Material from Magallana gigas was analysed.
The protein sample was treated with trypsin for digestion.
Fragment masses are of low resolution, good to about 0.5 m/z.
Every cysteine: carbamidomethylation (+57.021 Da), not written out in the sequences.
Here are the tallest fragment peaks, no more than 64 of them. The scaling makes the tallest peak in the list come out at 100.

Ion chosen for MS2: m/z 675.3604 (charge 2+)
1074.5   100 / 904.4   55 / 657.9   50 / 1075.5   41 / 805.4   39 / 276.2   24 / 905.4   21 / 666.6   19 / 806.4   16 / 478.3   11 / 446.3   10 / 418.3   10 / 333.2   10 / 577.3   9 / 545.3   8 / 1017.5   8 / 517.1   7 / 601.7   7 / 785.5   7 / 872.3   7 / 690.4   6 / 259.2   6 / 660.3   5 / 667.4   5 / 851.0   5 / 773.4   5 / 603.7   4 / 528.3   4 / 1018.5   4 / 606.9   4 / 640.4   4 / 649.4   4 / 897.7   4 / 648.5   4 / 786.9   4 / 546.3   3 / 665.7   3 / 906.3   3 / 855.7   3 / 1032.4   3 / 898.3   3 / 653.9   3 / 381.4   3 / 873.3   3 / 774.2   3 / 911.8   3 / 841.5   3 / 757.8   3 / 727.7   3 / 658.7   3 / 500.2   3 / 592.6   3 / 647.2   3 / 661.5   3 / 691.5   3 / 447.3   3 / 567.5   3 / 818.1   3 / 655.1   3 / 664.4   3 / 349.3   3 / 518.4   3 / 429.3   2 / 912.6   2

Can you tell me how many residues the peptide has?
It contains 12 residues.

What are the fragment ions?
[(349.3, "y3 +MAK"), (478.3, "y4 +E"), (577.3, "y5 +V"), (690.4, "y6 +I"), (805.4, "y7 +D"), (904.4, "y8 +V"), (1074.5, "y10 +GL"), (276.2, "b2 +FQ"), (333.2, "b3 +G"), (446.3, "b4 +L"), (545.3, "b5 +V"), (660.3, "b6 +D"), (773.4, "b7 +I"), (259.2, "b2-NH3"), (429.3, "b4-NH3"), (528.3, "b5-NH3"), (418.3, "a4"), (666.6, "precursor-H2O++"), (447.3, "b4 isotope"), (546.3, "b5 isotope"), (661.5, "b6 isotope"), (691.5, "y6 isotope"), (806.4, "y7 isotope"), (905.4, "y8 isotope"), (1075.5, "y10 isotope")]

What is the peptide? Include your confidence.
FQGLVDIVEMAK
Certainty: almost certain

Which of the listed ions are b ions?
b2, b3, b4, b5, b6 and b7.

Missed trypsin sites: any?
Missed cleavages: none.

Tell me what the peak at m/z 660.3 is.
The peak at m/z 660.3 is the ion b6, which here means the first 6 residues (FQGLVD), charge 1+.

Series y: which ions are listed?
y3, y4, y5, y6, y7, y8 and y10.